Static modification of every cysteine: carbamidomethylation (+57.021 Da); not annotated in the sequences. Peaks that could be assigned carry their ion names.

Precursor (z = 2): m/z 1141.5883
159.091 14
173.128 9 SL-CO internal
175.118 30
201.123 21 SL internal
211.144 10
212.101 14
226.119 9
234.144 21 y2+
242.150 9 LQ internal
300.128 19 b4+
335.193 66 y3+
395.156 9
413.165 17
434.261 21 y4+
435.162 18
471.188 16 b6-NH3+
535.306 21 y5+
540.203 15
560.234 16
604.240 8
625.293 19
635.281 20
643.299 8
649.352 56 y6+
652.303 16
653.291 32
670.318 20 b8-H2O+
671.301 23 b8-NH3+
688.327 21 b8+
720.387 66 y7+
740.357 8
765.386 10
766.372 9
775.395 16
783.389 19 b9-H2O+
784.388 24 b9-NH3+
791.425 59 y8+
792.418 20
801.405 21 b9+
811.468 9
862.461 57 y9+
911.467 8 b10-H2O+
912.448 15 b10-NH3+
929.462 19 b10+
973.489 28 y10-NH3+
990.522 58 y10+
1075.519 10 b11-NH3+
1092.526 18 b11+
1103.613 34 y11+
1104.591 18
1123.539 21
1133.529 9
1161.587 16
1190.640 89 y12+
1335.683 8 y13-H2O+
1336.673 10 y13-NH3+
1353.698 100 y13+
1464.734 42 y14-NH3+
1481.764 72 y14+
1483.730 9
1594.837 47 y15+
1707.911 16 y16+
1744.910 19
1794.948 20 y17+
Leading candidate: AGGNSTSLLQYSIQAAANTVTSK
Estimated confidence: 99%
Mods: none | Calculated monoisotopic mass: 2281.1550 Da | Error: +3.1 ppm | Matched intensity: 73% | Bond coverage: 17 of 22 | Observed mass: 2281.162 Da | Stretches of unproven order: A1-N4, S5-T6, S22-K23

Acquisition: Sample: Phaeodactylum tricornutum. Sample details: material: cells. Proteolysis was carried out with trypsin. Spectrometer: Q Exactive Plus.